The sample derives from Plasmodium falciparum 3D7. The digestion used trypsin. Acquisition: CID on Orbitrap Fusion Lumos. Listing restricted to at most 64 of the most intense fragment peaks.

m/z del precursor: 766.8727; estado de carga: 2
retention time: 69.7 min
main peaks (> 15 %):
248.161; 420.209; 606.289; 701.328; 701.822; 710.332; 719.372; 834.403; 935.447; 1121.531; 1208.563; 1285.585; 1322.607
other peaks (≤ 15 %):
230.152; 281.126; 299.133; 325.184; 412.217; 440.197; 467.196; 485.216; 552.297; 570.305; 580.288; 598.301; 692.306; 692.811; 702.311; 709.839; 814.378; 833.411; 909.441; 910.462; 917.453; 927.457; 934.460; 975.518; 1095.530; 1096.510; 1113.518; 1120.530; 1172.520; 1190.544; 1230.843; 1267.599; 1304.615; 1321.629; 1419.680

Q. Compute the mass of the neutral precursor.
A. 1531.731 Da [(m/z − 1.00728) × 2].

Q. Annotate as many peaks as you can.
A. 248.161 -> y2 | 420.209 -> y4 | 606.289 -> y5 | 719.372 -> y6 | 834.403 -> y7 | 935.447 -> y8 | 1121.531 -> y9 | 1208.563 -> y10 | 1322.607 -> y11 | 710.332 -> y12^2+ | 325.184 -> b3 | 412.217 -> b4 | 598.301 -> b5 | 814.378 -> b7 | 927.457 -> b8 | 1285.585 -> b11 | 230.152 -> y2-H2O | 917.453 -> y8-H2O | 1190.544 -> y10-H2O | 701.328 -> y12-H2O^2+ | 701.822 -> y12-NH3^2+ | 580.288 -> b5-H2O | 909.441 -> b8-H2O | 1095.530 -> b9-H2O | 1096.510 -> b9-NH3 | 570.305 -> a5 | 281.126 -> PNS-H2O internal | 299.133 -> PNS internal | 485.216 -> PNSW internal

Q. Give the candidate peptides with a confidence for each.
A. {"LPNSWTN(+0.98)LWGDTK": 0.98}

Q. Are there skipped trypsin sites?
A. None were missed.

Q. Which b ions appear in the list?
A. b3, b4, b5, b7, b8 and b11.

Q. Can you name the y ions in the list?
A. y2, y4, y5, y6, y7, y8, y9, y10, y11 and y12.

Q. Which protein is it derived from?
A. Serine-repeat antigen protein 6 (SERA6, Q9TY96), residues 723 to 735.